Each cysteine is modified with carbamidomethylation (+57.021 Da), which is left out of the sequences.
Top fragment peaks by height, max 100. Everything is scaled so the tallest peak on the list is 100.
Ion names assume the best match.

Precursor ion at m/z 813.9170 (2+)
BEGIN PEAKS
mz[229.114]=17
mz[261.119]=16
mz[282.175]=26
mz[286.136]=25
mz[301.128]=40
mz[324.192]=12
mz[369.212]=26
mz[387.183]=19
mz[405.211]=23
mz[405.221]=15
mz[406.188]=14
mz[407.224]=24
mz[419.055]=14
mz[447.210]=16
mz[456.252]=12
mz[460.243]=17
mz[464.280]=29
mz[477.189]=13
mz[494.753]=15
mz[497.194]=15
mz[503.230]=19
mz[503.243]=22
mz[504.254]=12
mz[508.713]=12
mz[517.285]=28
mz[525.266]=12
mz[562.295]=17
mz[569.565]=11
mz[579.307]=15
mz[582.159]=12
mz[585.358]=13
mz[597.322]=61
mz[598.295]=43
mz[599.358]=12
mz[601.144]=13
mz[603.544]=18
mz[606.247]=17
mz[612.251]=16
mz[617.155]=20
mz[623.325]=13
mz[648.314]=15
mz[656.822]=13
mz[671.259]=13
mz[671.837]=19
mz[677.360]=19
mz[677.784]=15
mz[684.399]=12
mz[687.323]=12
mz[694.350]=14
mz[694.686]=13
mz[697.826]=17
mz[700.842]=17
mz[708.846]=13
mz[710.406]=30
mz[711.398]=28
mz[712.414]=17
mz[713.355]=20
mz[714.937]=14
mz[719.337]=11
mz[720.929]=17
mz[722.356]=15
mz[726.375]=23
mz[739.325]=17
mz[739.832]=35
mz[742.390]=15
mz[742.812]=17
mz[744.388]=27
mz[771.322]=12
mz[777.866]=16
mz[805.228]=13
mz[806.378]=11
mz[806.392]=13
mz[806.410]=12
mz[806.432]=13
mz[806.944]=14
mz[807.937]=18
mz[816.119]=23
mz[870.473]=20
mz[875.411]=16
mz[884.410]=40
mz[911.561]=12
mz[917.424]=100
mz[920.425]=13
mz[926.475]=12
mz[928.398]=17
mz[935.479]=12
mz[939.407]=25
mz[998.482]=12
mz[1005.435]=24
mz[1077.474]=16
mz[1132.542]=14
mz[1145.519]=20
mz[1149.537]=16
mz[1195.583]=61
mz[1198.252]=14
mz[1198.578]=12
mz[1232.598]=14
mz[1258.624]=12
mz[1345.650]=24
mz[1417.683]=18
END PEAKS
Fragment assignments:
917.424 → y8
1145.519 → y10
1258.624 → y11
1345.650 → y12
708.846 → y13++
282.175 → b3
369.212 → b4
597.322 → b6
710.406 → b7
464.280 → b5-H2O
579.307 → b6-H2O
Suggested sequence: PIASIDIPSGWDVEK (confidence 75%)
Observed mass: 1625.819 Da

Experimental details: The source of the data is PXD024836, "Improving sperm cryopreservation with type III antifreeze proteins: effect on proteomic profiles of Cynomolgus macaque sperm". Sample conditions: organism: Macaca fascicularis; material: sperm. The proteins had been digested by trypsin. These spectra were measured on timsTOF Pro.